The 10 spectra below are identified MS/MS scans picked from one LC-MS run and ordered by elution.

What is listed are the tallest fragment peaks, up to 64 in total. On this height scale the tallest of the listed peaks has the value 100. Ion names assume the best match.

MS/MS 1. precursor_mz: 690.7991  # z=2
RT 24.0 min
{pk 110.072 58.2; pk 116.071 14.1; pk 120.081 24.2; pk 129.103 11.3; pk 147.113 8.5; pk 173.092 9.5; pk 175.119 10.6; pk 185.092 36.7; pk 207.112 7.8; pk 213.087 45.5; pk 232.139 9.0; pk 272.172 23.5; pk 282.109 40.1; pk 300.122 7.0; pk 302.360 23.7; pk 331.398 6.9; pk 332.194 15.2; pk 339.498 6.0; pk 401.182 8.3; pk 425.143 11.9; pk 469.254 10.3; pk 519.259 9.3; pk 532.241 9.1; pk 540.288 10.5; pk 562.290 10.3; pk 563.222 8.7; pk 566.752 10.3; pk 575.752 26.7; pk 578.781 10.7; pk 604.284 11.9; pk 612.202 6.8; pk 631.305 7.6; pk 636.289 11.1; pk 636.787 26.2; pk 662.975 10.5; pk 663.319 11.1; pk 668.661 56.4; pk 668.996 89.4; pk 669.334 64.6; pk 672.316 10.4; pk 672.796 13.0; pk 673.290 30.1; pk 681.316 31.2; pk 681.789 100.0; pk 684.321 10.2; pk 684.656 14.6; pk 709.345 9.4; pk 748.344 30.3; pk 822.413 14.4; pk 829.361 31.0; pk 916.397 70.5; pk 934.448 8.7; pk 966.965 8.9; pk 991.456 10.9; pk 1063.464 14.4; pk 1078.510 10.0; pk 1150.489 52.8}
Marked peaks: H immonium = 110.072, a1 = 116.071, F immonium = 120.081, y1-H2O = 129.103, y1 = 147.113, b2-H2O = 213.087, b3-H2O = 300.122, y3 = 332.194, y4 = 469.254, y9(2+) = 532.241, y5 = 540.288, y10-H2O(2+) = 566.752, y10(2+) = 575.752, y6 = 669.334, parent-H2O(2+) = 681.789, y7 = 829.361, y8 = 916.397, y9 = 1063.464, y10 = 1150.489
Peptide call: (ac)-TSSFSC(cam)EAHNAK, probability 0.99
Calculated mass: 1379.5776 Da; Observed mass: 1379.584 Da; Order taken from the database: T1-S2, N10-A11

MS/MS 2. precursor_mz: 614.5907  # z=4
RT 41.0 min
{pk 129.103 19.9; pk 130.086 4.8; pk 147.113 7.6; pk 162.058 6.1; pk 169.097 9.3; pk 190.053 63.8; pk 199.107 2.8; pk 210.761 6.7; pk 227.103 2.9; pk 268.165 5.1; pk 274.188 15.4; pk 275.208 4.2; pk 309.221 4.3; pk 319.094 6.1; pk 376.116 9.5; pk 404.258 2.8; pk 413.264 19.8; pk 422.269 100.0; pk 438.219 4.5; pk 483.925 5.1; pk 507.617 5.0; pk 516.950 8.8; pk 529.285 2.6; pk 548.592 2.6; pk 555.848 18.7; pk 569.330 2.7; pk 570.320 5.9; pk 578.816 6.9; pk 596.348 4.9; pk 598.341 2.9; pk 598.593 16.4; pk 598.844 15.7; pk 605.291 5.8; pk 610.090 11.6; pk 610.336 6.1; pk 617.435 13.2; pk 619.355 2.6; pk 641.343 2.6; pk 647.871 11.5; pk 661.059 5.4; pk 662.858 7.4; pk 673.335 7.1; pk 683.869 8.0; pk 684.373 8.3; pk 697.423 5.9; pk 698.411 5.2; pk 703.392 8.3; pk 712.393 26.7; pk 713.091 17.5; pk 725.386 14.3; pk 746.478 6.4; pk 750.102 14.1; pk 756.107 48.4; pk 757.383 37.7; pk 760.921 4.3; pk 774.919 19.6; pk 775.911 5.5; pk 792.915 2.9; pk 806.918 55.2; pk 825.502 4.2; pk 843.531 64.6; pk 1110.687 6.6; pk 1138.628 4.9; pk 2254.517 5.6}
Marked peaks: y1-H2O = 129.103, y1-NH3 = 130.086, y1 = 147.113, a1 = 162.058, internal PA = 169.097, b1 = 190.053, internal PE-CO = 199.107, internal PE = 227.103, internal VPA = 268.165, y2 = 275.208, y5(2+) = 309.221, b2 = 319.094, b3 = 376.116, y7-H2O(2+) = 413.264, y7(2+) = 422.269, y10(2+) = 555.848, internal PETLK = 569.330, parent-CH4SO(4+) = 598.593, parent-CH4SO(4+) M+1 = 598.844, parent-H2O(4+) = 610.090, parent-NH3(4+) = 610.336, y5 = 617.435, y17(3+) = 661.059, b11(2+) = 673.335, internal PETLKK = 697.423, y19(3+) = 713.091, y6 = 746.478, y20(3+) = 756.107, b13(2+) = 757.383, b14(2+) = 806.918, y7 = 843.531, y10 = 1110.687
Peptide call: (ac)-M(ox)EGVEEKKKEVPAVPETLKKK, probability 0.99
Calculated mass: 2454.3404 Da; Observed mass: 2454.334 Da; Order taken from the database: E5-V11, P12-A13, T17-K19

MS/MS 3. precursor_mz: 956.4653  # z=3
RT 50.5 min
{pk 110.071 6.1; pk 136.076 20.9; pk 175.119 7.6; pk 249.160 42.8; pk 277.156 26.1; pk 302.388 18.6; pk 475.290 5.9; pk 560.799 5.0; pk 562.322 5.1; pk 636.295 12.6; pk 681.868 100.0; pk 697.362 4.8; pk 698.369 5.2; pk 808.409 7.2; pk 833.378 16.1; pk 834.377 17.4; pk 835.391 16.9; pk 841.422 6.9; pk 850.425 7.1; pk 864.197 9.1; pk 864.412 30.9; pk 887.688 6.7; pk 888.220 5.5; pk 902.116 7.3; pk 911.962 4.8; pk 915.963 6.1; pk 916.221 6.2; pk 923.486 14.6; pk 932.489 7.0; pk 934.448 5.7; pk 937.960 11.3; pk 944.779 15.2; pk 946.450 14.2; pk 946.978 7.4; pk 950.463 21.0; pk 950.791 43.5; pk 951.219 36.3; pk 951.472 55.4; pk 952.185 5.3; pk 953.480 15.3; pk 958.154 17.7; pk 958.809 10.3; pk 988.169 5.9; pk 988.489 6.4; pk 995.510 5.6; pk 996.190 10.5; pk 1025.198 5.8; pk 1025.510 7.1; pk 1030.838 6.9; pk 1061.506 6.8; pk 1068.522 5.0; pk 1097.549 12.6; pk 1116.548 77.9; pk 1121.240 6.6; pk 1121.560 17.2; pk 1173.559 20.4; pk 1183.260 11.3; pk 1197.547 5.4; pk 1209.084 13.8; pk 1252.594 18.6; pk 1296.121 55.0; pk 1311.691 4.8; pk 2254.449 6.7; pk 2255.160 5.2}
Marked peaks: Y immonium = 136.076, a2 = 249.160, b2 = 277.156, y4 = 475.290, b6 = 636.295, y24(3+) = 864.412, y8 = 932.489, parent-H2O(3+) = 950.463, parent-NH3(3+) = 950.791, y17(2+) = 953.480, b20(2+) = 1068.522, y20(2+) = 1116.548, y21(2+) = 1173.559, y22(2+) = 1209.084, y23(2+) = 1252.594, y24(2+) = 1296.121
Peptide call: YLSSANPNDNRTSSNADKSLQESLQK, probability 0.90
Calculated mass: 2866.3693 Da; Observed mass: 2866.374 Da; Order taken from the database: Y1-L2, P7-D9, N10-K18, S19-L20, Q21-E22, S23-K26

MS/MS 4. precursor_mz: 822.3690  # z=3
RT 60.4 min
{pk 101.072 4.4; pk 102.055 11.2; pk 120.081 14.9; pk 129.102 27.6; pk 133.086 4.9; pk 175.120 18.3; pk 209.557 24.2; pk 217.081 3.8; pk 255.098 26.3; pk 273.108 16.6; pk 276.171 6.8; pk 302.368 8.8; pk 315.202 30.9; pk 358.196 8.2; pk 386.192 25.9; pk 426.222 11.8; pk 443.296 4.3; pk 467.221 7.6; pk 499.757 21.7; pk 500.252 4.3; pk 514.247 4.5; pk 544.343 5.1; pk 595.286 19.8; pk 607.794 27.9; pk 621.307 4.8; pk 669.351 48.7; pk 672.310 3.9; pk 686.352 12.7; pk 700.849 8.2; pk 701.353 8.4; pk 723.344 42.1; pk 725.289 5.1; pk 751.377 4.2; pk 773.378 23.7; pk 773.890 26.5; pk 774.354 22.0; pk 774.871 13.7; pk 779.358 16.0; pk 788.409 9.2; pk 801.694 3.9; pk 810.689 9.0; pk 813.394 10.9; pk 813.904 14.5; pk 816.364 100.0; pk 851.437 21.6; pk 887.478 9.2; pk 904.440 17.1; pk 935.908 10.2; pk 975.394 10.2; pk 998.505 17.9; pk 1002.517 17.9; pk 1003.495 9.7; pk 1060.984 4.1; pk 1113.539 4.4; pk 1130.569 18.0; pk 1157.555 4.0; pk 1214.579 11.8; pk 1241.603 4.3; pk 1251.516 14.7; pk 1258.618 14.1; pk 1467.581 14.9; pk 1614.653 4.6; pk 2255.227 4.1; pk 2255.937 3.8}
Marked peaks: Q immonium = 101.072, a1 = 102.055, F immonium = 120.081, y1 = 175.120, b2 = 217.081, internal FK = 276.171, y6(2+) = 426.222, y3 = 467.221, y7(2+) = 499.757, y4 = 595.286, y9(2+) = 607.794, y10(2+) = 672.310, y5 = 723.344, b12-H2O(2+) = 725.289, y18(3+) = 779.358, parent-H2O(3+) = 816.364, y6 = 851.437, b15(2+) = 935.908, b8 = 975.394, y7 = 998.505, y16(2+) = 1060.984, y9 = 1214.579, b10 = 1251.516, b12 = 1467.581, b13 = 1614.653
Peptide call: ESQSEREEFESEFKQQYER, probability 0.99
Calculated mass: 2464.0779 Da; Observed mass: 2464.085 Da; Order taken from the database: S4-E8, S11-E12, Y17-E18

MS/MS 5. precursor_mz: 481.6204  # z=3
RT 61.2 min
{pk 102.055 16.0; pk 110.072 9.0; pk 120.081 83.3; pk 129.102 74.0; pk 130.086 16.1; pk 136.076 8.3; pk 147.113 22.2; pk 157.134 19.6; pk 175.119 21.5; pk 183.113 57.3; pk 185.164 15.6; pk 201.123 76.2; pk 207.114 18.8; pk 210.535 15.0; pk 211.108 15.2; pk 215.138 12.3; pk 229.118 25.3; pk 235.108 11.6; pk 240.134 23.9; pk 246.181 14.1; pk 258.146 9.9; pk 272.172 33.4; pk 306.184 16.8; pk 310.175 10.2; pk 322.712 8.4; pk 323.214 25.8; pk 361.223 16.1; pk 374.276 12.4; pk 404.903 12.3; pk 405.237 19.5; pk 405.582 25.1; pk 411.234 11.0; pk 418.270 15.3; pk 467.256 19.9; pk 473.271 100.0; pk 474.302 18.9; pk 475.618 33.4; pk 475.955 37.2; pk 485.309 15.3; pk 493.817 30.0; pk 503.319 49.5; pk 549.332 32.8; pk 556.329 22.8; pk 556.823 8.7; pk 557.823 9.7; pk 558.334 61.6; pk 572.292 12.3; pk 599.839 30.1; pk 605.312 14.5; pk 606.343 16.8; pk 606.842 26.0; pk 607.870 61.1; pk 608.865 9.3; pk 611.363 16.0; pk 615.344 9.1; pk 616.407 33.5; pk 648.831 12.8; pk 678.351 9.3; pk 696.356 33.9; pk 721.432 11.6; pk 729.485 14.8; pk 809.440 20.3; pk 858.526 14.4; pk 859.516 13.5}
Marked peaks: a1 = 102.055, y1-H2O = 129.102, y1-NH3 = 130.086, y1 = 147.113, a2 = 201.123, b2-H2O = 211.108, b2 = 229.118, y2 = 246.181, b3-H2O = 310.175, y3 = 374.276, y10(3+) = 405.582, parent-H2O(3+) = 475.618, parent-H2O(3+) M+1 = 475.955, y4-H2O = 485.309, y8(2+) = 493.817, y4 = 503.319, y9-H2O(2+) = 549.332, y9(2+) = 558.334, y10(2+) = 607.870, y5 = 616.407, b6-H2O = 696.356, y6 = 729.485, b7-H2O = 809.440, y7 = 858.526
Peptide call: EVVEKELLEKVK, probability 0.99
Calculated mass: 1441.8392 Da; Observed mass: 1441.839 Da; Order taken from the database: E1-V2

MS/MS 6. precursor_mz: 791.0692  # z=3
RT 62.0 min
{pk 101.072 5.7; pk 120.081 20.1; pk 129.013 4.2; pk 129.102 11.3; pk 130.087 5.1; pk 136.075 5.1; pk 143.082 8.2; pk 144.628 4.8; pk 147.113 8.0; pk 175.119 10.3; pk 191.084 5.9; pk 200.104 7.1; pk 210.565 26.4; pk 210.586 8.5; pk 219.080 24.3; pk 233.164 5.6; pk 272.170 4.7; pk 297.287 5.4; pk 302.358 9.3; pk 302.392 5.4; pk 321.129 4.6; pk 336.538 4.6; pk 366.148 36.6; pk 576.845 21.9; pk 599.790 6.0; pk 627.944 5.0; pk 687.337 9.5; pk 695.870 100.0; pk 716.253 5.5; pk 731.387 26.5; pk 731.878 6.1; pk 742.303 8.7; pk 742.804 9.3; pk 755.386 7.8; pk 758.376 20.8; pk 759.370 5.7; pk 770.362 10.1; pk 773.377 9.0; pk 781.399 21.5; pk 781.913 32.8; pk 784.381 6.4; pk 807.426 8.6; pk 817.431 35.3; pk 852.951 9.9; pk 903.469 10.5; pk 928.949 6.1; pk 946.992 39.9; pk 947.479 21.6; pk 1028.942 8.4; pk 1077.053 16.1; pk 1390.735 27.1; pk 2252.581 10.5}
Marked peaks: Q immonium = 101.072, F immonium = 120.081, y1-H2O = 129.102, y1-NH3 = 130.087, internal AA = 143.082, y1 = 147.113, a2 = 191.084, b2 = 219.080, b3 = 366.148, y14(2+) = 695.870, y15(2+) = 731.387, y16(2+) = 781.913, y8 = 807.426, y17(2+) = 817.431, y18(2+) = 852.951, y19(2+) = 903.469, y20(2+) = 946.992, y22(2+) = 1077.053, y14 = 1390.735
Peptide call: SMFLSTAATAPPSSSKPGPPPQSK, probability 0.90
Calculated mass: 2370.1889 Da; Observed mass: 2370.186 Da; Order taken from the database: S1-M2, P11-K16, P17-S23

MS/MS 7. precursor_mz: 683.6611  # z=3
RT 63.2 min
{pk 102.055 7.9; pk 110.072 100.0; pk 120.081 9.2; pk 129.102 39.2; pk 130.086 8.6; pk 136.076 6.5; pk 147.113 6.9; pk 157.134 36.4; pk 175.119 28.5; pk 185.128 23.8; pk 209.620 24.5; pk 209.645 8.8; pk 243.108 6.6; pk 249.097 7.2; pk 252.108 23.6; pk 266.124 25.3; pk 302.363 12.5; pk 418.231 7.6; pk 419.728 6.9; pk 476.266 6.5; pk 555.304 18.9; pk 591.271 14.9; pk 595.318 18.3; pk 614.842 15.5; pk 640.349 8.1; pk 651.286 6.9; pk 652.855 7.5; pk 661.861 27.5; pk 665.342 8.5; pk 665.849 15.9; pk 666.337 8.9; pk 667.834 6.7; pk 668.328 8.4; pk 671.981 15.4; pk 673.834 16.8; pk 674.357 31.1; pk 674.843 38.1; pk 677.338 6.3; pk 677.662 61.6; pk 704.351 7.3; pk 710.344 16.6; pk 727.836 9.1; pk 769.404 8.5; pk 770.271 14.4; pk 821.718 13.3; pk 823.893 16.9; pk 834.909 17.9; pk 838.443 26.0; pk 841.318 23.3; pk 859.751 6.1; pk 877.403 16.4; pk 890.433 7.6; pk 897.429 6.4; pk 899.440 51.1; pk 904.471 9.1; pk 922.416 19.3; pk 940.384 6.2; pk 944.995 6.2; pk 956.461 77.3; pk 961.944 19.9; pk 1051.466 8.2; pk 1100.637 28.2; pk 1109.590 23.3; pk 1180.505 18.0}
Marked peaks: E immonium = 102.055, H immonium = 110.072, Y immonium = 136.076, y1 = 175.119, b2 = 252.108, y6(2+) = 419.728, y7(2+) = 476.266, y9(2+) = 555.304, y4 = 595.318, y11(2+) = 640.349, parent-H2O(3+) = 677.662, y5 = 710.344, b13(2+) = 727.836, y13(2+) = 769.404, b6 = 770.271, y14(2+) = 834.909, y6 = 838.443, b7 = 841.318, y15-H2O(2+) = 890.433, y15(2+) = 899.440, b8 = 940.384, y16(2+) = 956.461, y9 = 1109.590
Peptide call: HNEMEEAVGTIKDKYER, probability 0.99
Calculated mass: 2047.9633 Da; Observed mass: 2047.961 Da; Order taken from the database: G9-T10, K14-E16

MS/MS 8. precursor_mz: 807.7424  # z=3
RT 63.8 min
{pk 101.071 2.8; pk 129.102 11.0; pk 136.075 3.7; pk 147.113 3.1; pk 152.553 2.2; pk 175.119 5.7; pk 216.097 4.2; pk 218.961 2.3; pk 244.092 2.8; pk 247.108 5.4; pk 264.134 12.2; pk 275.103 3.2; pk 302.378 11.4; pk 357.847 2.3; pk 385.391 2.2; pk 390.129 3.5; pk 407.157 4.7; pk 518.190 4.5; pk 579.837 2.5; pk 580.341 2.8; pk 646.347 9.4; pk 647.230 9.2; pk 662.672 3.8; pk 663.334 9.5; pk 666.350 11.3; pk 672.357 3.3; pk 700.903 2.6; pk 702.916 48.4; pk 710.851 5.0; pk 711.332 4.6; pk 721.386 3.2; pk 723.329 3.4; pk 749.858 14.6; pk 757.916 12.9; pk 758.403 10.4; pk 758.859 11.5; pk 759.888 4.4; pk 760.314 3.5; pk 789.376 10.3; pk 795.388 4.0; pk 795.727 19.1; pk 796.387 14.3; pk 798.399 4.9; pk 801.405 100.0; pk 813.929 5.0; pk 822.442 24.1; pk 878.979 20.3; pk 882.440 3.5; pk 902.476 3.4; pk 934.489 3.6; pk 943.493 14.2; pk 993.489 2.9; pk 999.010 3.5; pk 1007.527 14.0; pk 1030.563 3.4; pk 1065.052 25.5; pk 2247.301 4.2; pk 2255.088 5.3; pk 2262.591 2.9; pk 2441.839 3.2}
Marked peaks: a1 = 101.071, Y immonium = 136.075, y1 = 175.119, internal DQ-CO = 216.097, internal DQ = 244.092, a2 = 264.134, b2-NH3 = 275.103, b3-NH3 = 390.129, b3 = 407.157, b4-NH3 = 518.190, y9(2+) = 579.837, y9(2+) M+1 = 580.341, y5 = 646.347, b5-NH3 = 647.230, y11(2+) = 700.903, y12(2+) = 757.916, b6-NH3 = 760.314, parent-H2O(3+) = 801.405, y13-NH3(2+) = 813.929, y13(2+) = 822.442, y14(2+) = 878.979, y15-H2O(2+) = 934.489, y15(2+) = 943.493, b16-H2O(2+) = 993.489, y16-NH3(2+) = 999.010, y16(2+) = 1007.527, y8 = 1030.563, y17(2+) = 1065.052
Peptide call: QYDQEIENLEKQQKQTIER at M+1, probability 0.90
Calculated mass: 2419.1979 Da; Observed mass: 2420.205 Da (M+1 peak); Order taken from the database: Q1-Y2, L9-E10, Q12-K14, Q15-E18

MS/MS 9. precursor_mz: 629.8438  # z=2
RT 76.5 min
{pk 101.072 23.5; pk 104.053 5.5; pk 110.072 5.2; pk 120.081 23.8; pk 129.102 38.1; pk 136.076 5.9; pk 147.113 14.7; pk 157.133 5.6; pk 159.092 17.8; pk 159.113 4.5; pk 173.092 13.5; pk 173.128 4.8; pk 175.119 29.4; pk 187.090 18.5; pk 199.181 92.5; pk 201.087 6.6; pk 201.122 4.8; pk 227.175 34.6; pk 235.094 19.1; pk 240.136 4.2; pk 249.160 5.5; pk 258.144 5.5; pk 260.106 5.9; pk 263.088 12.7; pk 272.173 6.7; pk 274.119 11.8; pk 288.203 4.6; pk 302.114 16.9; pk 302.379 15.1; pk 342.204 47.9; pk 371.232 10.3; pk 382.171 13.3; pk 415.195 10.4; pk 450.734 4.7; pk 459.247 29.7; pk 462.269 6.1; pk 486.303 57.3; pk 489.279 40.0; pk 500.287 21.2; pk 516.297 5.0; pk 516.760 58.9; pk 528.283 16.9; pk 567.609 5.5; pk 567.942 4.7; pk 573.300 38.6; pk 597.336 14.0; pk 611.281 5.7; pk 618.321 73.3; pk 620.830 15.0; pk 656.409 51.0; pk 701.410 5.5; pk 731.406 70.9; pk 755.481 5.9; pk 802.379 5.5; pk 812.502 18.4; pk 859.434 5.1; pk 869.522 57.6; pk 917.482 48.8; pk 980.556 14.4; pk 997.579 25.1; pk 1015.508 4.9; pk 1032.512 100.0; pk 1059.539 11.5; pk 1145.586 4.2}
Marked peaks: W immonium = 159.092, y1 = 175.119, a2 = 199.181, b2 = 227.175, internal KE-H2O = 240.136, internal KE = 258.144, internal DW-CO = 274.119, internal DW = 302.114, b3 = 342.204, internal LDW = 415.195, y7-NH3(2+) = 450.734, y7(2+) = 459.247, y4 = 489.279, a4 = 500.287, y8(2+) = 516.760, b4 = 528.283, y9(2+) = 573.300, y5 = 618.321, y6 = 731.406, y7 = 917.482, y8 = 1032.512, y9 = 1145.586
Peptide call: LLDWIEGKER, probability 0.99
Calculated mass: 1257.6717 Da; Observed mass: 1257.673 Da; Order taken from the database: G7-E9

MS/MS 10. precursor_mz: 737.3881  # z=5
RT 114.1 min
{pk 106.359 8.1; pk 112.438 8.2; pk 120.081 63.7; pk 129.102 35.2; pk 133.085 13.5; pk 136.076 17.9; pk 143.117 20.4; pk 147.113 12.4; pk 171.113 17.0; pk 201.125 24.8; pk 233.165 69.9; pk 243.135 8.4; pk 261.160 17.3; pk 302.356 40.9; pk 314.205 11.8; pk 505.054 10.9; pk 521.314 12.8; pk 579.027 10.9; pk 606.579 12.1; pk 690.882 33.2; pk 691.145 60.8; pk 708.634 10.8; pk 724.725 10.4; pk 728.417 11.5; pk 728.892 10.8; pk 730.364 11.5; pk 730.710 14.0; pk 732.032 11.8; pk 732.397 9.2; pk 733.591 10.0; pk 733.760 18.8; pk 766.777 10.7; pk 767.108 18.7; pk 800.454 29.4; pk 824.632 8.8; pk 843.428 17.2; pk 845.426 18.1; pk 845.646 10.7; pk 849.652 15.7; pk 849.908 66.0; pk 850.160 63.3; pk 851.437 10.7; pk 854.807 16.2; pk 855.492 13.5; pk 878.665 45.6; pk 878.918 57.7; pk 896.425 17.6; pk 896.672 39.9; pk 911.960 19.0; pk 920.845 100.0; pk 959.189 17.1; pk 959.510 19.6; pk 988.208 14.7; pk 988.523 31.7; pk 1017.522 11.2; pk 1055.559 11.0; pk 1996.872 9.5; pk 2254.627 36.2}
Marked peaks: F immonium = 120.081, y1-H2O = 129.102, Y immonium = 136.076, y1 = 147.113, a2 = 233.165, b2 = 261.160, y4 = 521.314, parent-H2O(5+) = 733.591, y21(3+) = 766.777, y21(3+) M+1 = 767.108, y22(3+) = 800.454, y23(3+) = 854.807, y25(3+) = 920.845, y26(3+) = 959.189, y27(3+) = 988.208
Peptide call: FLEENSSDPTYTSSLGGKIPIRWTAPEAIAFRK at M+1, probability 0.85
Calculated mass: 3680.8839 Da; Observed mass: 3681.904 Da (M+1 peak); Order taken from the database: F1-L2, E3-S6, P9-T10, S13-I29, A30-R32

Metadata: The sample analysed here came from Homo sapiens. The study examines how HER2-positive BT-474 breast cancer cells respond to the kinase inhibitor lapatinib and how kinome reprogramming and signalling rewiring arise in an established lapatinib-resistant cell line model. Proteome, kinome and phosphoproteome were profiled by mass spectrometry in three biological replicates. Sample conditions: material: cultured breast cancer cells. For digestion, trypsin was used. Spectra were acquired by HCD fragmentation.